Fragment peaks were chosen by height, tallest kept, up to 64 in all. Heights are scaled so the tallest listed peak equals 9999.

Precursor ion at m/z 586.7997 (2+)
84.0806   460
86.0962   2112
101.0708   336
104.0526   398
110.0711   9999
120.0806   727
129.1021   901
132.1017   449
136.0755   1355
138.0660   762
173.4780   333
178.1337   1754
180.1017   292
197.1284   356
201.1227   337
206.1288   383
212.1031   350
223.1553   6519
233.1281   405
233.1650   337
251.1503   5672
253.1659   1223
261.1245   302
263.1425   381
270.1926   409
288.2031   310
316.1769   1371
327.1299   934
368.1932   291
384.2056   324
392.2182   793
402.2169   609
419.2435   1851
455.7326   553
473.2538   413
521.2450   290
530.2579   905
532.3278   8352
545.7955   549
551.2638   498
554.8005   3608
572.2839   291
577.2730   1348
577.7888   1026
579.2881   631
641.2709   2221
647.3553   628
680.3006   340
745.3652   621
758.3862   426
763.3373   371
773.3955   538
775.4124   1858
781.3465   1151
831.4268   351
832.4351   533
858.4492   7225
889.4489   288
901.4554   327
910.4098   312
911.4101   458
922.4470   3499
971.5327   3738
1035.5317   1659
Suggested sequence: HLM(ox)QDLRML (99%)
Elemental formula: C49H85N15O14S2; Monoisotopic mass: 1171.5842 Da; Precursor mass error: +0.6 ppm; Share of listed intensity explained: 74%; Bond coverage: 8 of 8; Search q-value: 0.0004; Taxon: Homo sapiens; Neutral mass: 1171.585 Da; Order not shown by the fragments: none
Peak annotations:
- H immonium, 110.07
- y4, 532.33
- y7-CH4SO, 858.45
- a2, 223.16
- b2, 251.15
- y8-CH4SO, 971.53
- precursor-CH4SO(2+), 554.80
- y7, 922.45
- b5, 641.27
- L/I immonium, 86.10
- y6, 775.41
- y3, 419.24
- y8, 1035.53
- b5-CH4SO, 577.27
- precursor-H2O(2+), 577.79
- y5, 647.36
- y3-NH3, 402.22
- b7(2+), 455.73
- y1, 132.10
- y6-NH3, 758.39
- internal LR, 270.19
- M immonium, 104.05
- y2, 263.14
- Q immonium, 101.07
- internal LM(ox), 261.12

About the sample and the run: Sample source (organism): Homo sapiens. Sample details: run type: fraction series; strain: SK-N-MC expressing HLA-A*02:01; material: cells; health: Ewing sarcoma; treatment: interferon gamma; dose: 100 IU/mL; time: 24 h; extract: HLA class I peptides (bb7.2 immunoprecipitation); fraction: 7. These peptides were analyzed without prior protease digestion. Acquired on Orbitrap Fusion with HCD.